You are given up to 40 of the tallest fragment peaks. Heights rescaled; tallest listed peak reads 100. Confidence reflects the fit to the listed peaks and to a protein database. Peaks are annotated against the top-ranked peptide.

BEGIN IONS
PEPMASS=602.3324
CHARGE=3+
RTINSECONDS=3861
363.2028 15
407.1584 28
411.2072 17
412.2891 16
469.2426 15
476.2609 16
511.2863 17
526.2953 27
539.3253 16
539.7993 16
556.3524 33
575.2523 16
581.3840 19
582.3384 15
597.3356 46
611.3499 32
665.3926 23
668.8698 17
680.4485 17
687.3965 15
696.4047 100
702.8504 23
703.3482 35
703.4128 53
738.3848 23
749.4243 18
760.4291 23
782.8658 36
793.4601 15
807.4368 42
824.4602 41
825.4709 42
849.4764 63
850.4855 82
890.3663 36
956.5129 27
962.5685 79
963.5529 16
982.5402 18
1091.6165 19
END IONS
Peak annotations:
* 412.2891 = b4
* 469.2426 = y8-H2O²⁺
* 526.2953 = y4
* 539.3253 = b6-NH3
* 556.3524 = b6
* 597.3356 = y5
* 696.4047 = y6
* 703.4128 = b7
* 738.3848 = y13-NH3²⁺
* 807.4368 = y7-NH3
* 824.4602 = y7
* 825.4709 = y7 M+1
* 850.4855 = b8
Peptide: KALVSGFFMQVAHLEK, probability 0.99
Matched intensity: 44%; Bonds covered: 8 of 15; Measured neutral mass: 1803.975 Da

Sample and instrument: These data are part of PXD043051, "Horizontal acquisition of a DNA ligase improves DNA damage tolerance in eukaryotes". The sample derives from Adineta vaga. Sample conditions: material: whole animal soluble protein extract. The protease here was trypsin. Instrument for these spectra: timsTOF Pro.